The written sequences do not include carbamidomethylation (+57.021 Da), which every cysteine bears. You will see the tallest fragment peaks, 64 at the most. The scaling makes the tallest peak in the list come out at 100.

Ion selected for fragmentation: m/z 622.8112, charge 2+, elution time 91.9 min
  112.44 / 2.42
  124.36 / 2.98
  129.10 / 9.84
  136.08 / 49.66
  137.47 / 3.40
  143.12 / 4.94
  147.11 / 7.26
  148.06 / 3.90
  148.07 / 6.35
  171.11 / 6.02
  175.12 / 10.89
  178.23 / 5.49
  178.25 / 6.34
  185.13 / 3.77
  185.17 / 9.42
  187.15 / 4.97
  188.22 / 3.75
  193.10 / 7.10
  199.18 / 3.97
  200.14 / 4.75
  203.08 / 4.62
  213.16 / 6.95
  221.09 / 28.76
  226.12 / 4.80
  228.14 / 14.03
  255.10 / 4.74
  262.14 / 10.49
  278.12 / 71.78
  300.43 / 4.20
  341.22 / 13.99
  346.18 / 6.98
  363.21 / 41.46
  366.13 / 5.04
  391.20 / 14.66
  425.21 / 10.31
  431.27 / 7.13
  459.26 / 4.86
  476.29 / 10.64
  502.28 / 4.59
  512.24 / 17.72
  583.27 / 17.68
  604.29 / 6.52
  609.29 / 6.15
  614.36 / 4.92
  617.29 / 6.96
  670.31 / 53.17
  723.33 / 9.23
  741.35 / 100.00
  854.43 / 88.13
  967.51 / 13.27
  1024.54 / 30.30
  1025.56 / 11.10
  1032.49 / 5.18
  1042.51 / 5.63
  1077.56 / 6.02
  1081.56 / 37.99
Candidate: YGGLLASASYDK
Certainty: very high
Not ruled out: none found
PTMs: none
Elemental formula: C56H85N13O19
Matched intensity: 79%
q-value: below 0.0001
Protein match: Protein SEC13 homolog (npp-20, Q9N4A7)
Position in protein: 71-82
Organism: Caenorhabditis elegans
Peak identities: y7 741.35, y8 854.43, b3 278.12, y6 670.31, immonium Y 136.08, a4 363.21, y11 1081.56, y10 1024.54, b2 221.09, y4 512.24, y5 583.27, b4 391.20, internal-GGL 228.14, internal-GGLL 341.22, y9 967.51, y2 262.14, y3 425.21, y1-H2O 129.10, y7-H2O 723.33, y1 147.11, a2 193.10, internal-GL 171.11, internal-SYD 366.13, internal-GL-CO 143.12, b2-H2O 203.08, internal-LA 185.13

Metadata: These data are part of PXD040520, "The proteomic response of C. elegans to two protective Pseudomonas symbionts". Taxonomy: Caenorhabditis elegans. Experimental condition: material: whole body; genotype: wild type; treatment: Pseudomonas lurida MYb11; time: 12 h post L4 (young adult); medium: peptone-free medium plates. Digested with trypsin. Mass spectrometer Orbitrap Fusion Lumos, fragmentation HCD.